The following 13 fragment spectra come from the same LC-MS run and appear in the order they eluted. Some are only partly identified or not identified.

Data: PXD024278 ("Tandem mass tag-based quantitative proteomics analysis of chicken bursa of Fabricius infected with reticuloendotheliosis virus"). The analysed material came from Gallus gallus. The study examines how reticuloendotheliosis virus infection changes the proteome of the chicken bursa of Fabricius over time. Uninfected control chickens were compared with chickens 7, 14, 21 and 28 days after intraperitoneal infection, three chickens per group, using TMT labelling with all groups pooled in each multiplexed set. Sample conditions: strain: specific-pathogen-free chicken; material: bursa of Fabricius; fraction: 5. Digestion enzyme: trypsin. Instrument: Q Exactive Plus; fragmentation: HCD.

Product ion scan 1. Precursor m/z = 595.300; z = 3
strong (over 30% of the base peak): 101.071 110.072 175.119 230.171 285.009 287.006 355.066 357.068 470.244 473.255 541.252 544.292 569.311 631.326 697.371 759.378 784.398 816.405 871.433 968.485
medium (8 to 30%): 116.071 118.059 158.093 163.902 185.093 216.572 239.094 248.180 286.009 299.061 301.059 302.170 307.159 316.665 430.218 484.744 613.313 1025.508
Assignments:
y_1 175.119
y_4 470.244
y_5 569.311
y_6 697.371
y_7 784.398
y_8 871.433
y_9 968.485
y_9++ 484.744
y_10 1025.508
b_2 473.255
b_3 544.292
b_4 631.326
b_5 759.378
b_6 816.405
y_1-NH3 158.093
b_4-H2O 613.313
internal PS 185.093
Q immonium 101.071
H immonium 110.072
tag ion 230.171
ID: [TMT6plex]-QN[Deamidated]ASQGPSSQVGTHR
Confidence in the match: fairly high
Elemental formula: C69[13C]4H119N24[15N]O27 | Monoisotopic mass: 1782.8812 Da | Bonds covered: 11 of 14

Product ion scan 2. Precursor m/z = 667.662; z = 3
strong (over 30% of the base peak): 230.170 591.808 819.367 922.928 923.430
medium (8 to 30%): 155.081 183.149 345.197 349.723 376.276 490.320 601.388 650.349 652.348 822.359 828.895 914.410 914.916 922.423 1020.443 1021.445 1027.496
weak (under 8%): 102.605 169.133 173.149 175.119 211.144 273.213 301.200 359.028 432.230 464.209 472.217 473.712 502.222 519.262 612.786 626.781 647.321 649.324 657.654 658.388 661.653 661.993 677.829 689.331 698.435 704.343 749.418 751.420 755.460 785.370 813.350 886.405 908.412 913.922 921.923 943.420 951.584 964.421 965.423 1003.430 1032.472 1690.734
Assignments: none made
ID: no peptide assigned

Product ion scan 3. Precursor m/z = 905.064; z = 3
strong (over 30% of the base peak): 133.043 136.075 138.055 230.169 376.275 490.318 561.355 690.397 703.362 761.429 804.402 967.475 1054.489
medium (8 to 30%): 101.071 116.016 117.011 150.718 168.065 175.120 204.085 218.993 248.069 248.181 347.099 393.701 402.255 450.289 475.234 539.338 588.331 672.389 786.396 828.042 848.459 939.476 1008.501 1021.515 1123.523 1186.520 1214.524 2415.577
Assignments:
y_1 376.275
y_2 490.318
y_3 561.355
y_4 690.397
y_5 761.429
y_6 848.459
y_7 1008.501
y_8 1123.523
b_2 402.255
b_3 588.331
b_4 703.362
b_5 804.402
b_6 967.475
b_7 1054.489
b_8 1214.524
y_4-H2O 672.389
b_5-H2O 786.396
a_6 939.476
internal SC[Carbamidomethyl] 248.069
internal C[Carbamidomethyl]AD 347.099
C(cam) immonium 133.043
Y immonium 136.075
tag ion 230.169
ID: [TMT6plex]-TAWDTYSC[Carbamidomethyl]SGC[Carbamidomethyl]ADC[Carbamidomethyl]SAEANK[TMT6plex] with an M+1 precursor
Confidence in the match: high
Elemental formula: C105[13C]8H172N28[15N]2O41S3 | Monoisotopic mass: 2711.1667 Da | Bonds covered: 15 of 19 | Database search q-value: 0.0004

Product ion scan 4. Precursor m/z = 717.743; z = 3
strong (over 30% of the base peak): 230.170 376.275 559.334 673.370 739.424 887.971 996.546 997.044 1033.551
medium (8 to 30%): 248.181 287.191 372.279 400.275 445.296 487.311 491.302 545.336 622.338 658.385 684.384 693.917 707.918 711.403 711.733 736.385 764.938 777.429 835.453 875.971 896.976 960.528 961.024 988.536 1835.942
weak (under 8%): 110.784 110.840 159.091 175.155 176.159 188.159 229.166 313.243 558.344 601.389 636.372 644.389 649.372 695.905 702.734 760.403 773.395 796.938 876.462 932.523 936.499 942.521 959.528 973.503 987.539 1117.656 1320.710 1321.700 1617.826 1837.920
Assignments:
y_1 376.275
y_2 491.302
y_3 622.338
y_4 736.385
y_5 835.453
y_6 936.499
y_7 1033.551
y_8++ 695.905
y_9++ 739.424
y_10++ 796.938
y_12++ 875.971
y_13++ 932.523
b_1 287.191
b_2 400.275
b_3 487.311
b_4 558.344
b_5 673.370
b_6 760.403
b_7 1117.656
b_7++ 559.334
b_9++ 658.385
b_10++ 707.918
b_11++ 764.938
b_13++ 887.971
b_9-H2O++ 649.372
a_2 372.279
precursor-H2O+++ 711.403
precursor-NH3+++ 711.733
internal SK[TMT6plex] 445.296
tag ion 230.170
ID: [TMT6plex]-GLSADSK[TMT6plex]PTVNMDK[TMT6plex] with an M+1 precursor
Confidence in the match: high
Elemental formula: C84[13C]12H163N20[15N]3O29S | Monoisotopic mass: 2149.2021 Da | Bonds covered: 13 of 13 | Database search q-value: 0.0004

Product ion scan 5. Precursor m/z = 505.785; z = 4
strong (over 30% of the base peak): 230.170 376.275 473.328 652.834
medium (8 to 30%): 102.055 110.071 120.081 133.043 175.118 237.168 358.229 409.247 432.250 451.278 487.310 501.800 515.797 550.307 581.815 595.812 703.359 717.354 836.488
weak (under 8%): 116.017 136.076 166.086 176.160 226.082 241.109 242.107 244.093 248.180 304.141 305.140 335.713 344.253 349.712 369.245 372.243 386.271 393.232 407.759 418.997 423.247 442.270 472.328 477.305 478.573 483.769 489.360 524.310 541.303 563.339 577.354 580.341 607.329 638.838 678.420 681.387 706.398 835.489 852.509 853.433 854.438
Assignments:
y_1 376.275
y_2 473.328
y_2++ 237.168
y_4++ 358.229
b_1 386.271
b_4++ 372.243
b_5++ 407.759
b_6++ 451.278
b_7++ 515.797
b_8++ 595.812
b_9++ 652.834
b_10++ 717.354
b_6-H2O++ 442.270
internal NE-H2O 226.082
internal NE 244.093
E immonium 102.055
F immonium 120.081
C(cam) immonium 133.043
tag ion 230.170
ID: [TMT6plex]-RPFLASEC[Carbamidomethyl]NELPK[TMT6plex] with an M+1 precursor
Confidence in the match: high
Elemental formula: C84[13C]8H149N21[15N]2O25S | Monoisotopic mass: 2018.1025 Da | Bonds covered: 10 of 12 | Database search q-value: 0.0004

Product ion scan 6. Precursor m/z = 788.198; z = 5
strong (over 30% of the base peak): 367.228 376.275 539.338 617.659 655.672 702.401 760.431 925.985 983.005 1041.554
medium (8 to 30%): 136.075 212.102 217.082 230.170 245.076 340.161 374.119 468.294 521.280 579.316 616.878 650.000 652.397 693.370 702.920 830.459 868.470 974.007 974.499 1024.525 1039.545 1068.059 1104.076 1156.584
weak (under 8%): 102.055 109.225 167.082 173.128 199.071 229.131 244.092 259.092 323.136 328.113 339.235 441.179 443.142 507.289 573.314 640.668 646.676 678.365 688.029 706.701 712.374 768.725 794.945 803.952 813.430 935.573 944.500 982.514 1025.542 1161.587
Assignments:
y_1 376.275
y_2 539.338
y_3 702.401
y_4 830.459
y_5 944.500
y_6 1041.554
y_6++ 521.280
y_7 1156.584
b_1 367.228
b_4 935.573
b_4++ 468.294
b_7++ 616.878
b_8++ 652.397
b_9++ 702.920
b_10++ 760.431
b_10+++ 507.289
b_11++ 803.952
b_12++ 868.470
b_12+++ 579.316
b_13++ 925.985
b_13+++ 617.659
b_14++ 983.005
b_14+++ 655.672
b_15++ 1039.545
b_15+++ 693.370
b_16++ 1068.059
b_16+++ 712.374
y_4-NH3 813.430
y_6-NH3 1024.525
b_11-H2O++ 794.945
b_14-H2O++ 974.007
b_14-NH3++ 974.499
a_1 339.235
internal TD-H2O 199.071
internal PN 212.102
internal TD 217.082
internal GAD 244.092
internal ED 245.076
internal EE 259.092
internal PNQ 340.161
internal DEE 374.119
E immonium 102.055
Y immonium 136.075
tag ion 230.170
ID: [TMT6plex]-HPNK[TMT6plex]PSLATDSEDNIGADEESLDPNQYYK[TMT6plex] with an M+2 precursor
Confidence in the match: high
Elemental formula: C162[13C]12H267N40[15N]3O60 | Monoisotopic mass: 3933.9477 Da | Bonds covered: 19 of 28 | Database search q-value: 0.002

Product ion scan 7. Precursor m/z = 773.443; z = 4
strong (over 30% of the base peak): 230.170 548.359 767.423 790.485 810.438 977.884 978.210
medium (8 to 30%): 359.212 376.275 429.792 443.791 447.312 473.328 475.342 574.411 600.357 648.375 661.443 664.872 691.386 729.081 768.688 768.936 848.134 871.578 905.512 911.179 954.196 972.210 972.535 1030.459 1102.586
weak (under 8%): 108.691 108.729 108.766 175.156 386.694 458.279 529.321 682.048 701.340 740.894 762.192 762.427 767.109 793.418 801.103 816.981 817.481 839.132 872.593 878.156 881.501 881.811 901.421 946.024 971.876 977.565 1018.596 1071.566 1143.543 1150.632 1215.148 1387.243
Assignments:
y_1 376.275
y_2 447.312
y_3 548.359
y_4 661.443
y_5 790.485
y_6 905.512
y_7 1018.596
y_10++ 816.981
y_11++ 881.501
y_12++ 946.024
y_15++ 1102.586
y_17+++ 878.156
y_18+++ 911.179
b_1 359.212
b_2 458.279
b_3 529.321
b_4++ 443.791
b_7++ 600.357
b_8++ 664.872
b_10++ 793.418
b_11+++ 648.375
b_12+++ 691.386
b_13+++ 729.081
b_14++ 1150.632
b_14+++ 767.423
b_15++ 1215.148
b_15+++ 810.438
b_16+++ 848.134
b_17+++ 881.811
precursor-H2O++++ 768.688
precursor-NH3++++ 768.936
tag ion 230.170
y_10++ M+1 817.481
ID: [TMT6plex]-EVAK[TMT6plex]PSEEEQK[TMT6plex]ELDEITAK[TMT6plex] with an M+1 precursor
Confidence in the match: high
Elemental formula: C124[13C]16H233N27[15N]4O45 | Monoisotopic mass: 3088.7315 Da | Bonds covered: 16 of 18 | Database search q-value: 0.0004

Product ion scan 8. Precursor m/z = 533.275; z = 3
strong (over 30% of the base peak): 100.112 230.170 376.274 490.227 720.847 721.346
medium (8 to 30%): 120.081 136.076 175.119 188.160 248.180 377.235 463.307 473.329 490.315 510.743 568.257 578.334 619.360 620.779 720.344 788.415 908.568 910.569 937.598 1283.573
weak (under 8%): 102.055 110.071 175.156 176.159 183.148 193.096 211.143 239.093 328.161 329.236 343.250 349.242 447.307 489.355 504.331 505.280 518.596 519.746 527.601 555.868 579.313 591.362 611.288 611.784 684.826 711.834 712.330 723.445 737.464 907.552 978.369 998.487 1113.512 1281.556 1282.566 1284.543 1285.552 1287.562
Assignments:
y_1 376.274
y_2 463.307
y_3 578.334
y_6++ 490.227
y_8++ 611.288
b_1 377.235
b_2 490.315
b_3 619.360
a_1 349.242
a_3 591.362
precursor-NH3+++ 527.601
E immonium 102.055
F immonium 120.081
Y immonium 136.076
tag ion 230.170
ID: [TMT6plex]-FLETYDDSK[TMT6plex] with a sodium ion in place of a proton (+21.982 Da); the site is not settled
Confidence in the match: fairly high

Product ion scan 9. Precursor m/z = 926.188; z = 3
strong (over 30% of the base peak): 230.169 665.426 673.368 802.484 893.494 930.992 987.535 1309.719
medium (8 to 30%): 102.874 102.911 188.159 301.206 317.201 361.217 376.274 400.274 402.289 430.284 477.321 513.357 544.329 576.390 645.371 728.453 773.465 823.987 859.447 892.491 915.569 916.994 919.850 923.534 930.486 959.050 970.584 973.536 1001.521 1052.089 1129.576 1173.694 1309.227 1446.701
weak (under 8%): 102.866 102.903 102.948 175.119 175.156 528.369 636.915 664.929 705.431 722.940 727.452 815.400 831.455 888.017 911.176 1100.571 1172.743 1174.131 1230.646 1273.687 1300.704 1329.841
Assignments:
y_1 376.274
y_2 477.321
y_3 576.390
y_4 705.431
y_5 802.484
y_6 915.569
y_7++ 636.915
y_8 1329.841
y_8++ 665.426
y_9++ 722.940
y_10++ 773.465
y_11++ 823.987
y_12++ 888.017
y_13++ 923.534
y_14++ 959.050
y_15++ 1052.089
b_1 317.201
b_2 430.284
b_3 544.329
b_4 673.368
b_5 859.447
b_6 930.486
b_7 1001.521
b_8 1129.576
b_11 1446.701
b_13++ 930.992
b_14++ 987.535
b_16++ 1100.571
a_2 402.289
a_4 645.371
a_5 831.455
precursor-H2O+++ 919.850
internal GK[TMT6plex]L 528.369
tag ion 230.169
ID: [TMT6plex]-SINEWAAQTTDGK[TMT6plex]LPEVTK[TMT6plex] with an M+1 precursor
Confidence in the match: high
Elemental formula: C115[13C]12H206N27[15N]3O38 | Monoisotopic mass: 2774.5423 Da | Bonds covered: 18 of 18 | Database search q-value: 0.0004

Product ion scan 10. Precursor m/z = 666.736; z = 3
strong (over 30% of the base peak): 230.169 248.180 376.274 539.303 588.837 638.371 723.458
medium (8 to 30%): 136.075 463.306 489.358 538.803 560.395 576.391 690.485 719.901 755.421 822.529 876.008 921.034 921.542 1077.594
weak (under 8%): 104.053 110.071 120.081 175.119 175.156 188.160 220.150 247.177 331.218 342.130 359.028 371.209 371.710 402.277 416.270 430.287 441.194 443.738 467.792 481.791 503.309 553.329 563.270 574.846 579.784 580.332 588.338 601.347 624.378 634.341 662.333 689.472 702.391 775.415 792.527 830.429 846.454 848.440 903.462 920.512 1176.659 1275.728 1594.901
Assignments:
y_1 376.274
y_2 489.358
y_3 576.391
y_4 723.458
y_5 822.529
b_1 331.218
M immonium 104.053
F immonium 120.081
tag ion 230.169
ID: [TMT6plex]-TLELGTVMTVFSIK[TMT6plex] with an M+1 precursor
Confidence in the match: low
Close rivals: [TMT6plex]-RFRYDTALVSALK[TMT6plex], very low

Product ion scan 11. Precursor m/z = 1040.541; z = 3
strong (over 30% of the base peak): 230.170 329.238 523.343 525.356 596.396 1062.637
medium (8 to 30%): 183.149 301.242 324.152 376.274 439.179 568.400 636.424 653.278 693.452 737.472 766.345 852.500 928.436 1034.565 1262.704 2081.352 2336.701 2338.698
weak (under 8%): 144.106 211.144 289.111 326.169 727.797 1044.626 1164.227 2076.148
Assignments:
y_1 376.274
y_2 523.343
y_3 636.424
y_4 737.472
y_5 852.500
y_7 1062.637
y_9 1262.704
b_1 329.238
b_3 525.356
b_4 596.396
b_5 693.452
b_8 1034.565
y_7-H2O 1044.626
a_1 301.242
a_4 568.400
internal PI-CO 183.149
internal PI 211.144
internal PPE 324.152
internal PID 326.169
internal PPED 439.179
internal PPEDVD 653.278
tag ion 230.170
ID: [TMT6plex]-VPVAPPEDVDQSDNYAEPIDTIFK[TMT6plex] with an M+2 precursor
Confidence in the match: high
Elemental formula: C135[13C]8H219N29[15N]2O46 | Monoisotopic mass: 3116.5960 Da | Bonds covered: 12 of 23 | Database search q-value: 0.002

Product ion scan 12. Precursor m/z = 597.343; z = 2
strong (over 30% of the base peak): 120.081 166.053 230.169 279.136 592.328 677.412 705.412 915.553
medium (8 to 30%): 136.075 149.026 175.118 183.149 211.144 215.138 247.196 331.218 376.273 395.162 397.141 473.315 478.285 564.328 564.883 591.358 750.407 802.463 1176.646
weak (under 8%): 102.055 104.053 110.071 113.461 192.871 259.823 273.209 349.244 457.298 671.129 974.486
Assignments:
y_1 166.053
y_2 279.136
b_1 331.218
b_2 478.285
b_3 592.328
b_4 705.412
b_5 802.463
b_6 915.553
y_1-CH4SO 102.055
y_2-CH4SO 215.138
a_3 564.328
internal LP-CO 183.149
internal LP 211.144
M immonium 104.053
F immonium 120.081
tag ion 230.169
ID: [TMT6plex]-TFNLPLLM[Oxidation]
Confidence in the match: high
Elemental formula: C53[13C]4H93N10[15N]O14S | Monoisotopic mass: 1192.6729 Da | Bonds covered: 7 of 7 | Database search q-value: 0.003 | Specificity: one end was not made by the enzyme

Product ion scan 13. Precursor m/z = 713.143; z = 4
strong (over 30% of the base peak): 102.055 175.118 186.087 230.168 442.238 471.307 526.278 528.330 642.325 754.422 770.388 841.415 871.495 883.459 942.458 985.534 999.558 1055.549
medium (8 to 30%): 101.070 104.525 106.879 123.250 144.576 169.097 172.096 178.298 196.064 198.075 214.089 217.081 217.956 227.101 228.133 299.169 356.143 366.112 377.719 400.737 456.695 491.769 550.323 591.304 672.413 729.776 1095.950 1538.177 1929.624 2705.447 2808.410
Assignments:
y_1 175.118
y_6 642.325
y_8 770.388
y_9 841.415
y_10 942.458
y_11 1055.549
b_3 471.307
b_4 528.330
b_6 754.422
b_7 883.459
internal GAG 186.087
internal GLG 228.133
internal LGQ 299.169
internal PEE 356.143
Q immonium 101.070
E immonium 102.055
tag ion 230.168
ID: [TMT6plex]-AGLGPEEVSEVVLGQVLTAGAGQNPAR with an M+1 precursor
Confidence in the match: fairly high
Elemental formula: C120[13C]4H207N34[15N]O41 | Monoisotopic mass: 2847.5293 Da | Bonds covered: 10 of 26 | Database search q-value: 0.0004